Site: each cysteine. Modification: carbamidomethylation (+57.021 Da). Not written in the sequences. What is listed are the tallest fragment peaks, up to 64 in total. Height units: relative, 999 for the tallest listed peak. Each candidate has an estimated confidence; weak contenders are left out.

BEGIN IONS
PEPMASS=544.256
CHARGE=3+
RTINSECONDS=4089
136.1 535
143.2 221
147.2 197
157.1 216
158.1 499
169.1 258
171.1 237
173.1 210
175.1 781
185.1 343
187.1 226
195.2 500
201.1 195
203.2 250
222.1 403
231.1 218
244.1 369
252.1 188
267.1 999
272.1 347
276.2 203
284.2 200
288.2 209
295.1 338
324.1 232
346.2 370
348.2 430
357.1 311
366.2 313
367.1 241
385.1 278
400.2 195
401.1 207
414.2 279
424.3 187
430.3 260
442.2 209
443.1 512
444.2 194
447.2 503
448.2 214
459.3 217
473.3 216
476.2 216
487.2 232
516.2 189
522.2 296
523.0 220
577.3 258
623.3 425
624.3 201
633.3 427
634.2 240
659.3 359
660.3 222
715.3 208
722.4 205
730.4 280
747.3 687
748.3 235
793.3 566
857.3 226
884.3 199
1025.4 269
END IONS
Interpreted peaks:
- y1 +R, 175.1
- y3 +GN, 346.2
- y4 +T, 447.2
- y5 +W, 633.3
- y8(2+) +FHN, 516.2
- b2 +IG, 171.1
- y1-H2O, 157.1
- y2-NH3, 272.1
- a2, 143.2
- y7(2+) or b7(2+), 443.1
- y6 or b6, 747.3
- y7 or b7, 884.3
- immonium Y, 136.1
Match: IGHEYFHNWTGNR (prob. 0.99)
Mods: none; Calculated mass: 1629.7437 Da; Cleavages seen: 6 of 12; From protein: Aminopeptidase N (pepN, P04825); Position in protein: 295-307; Organism: Escherichia coli; Cleavage: one end was not made by the enzyme

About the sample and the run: The sample is from Escherichia coli. The sample: material: cells. Enzyme used for proteolysis: trypsin. The mass spectrometer used for acquisition was Orbitrap Fusion Lumos. Fragment masses are of low resolution, good to about 0.5 m/z.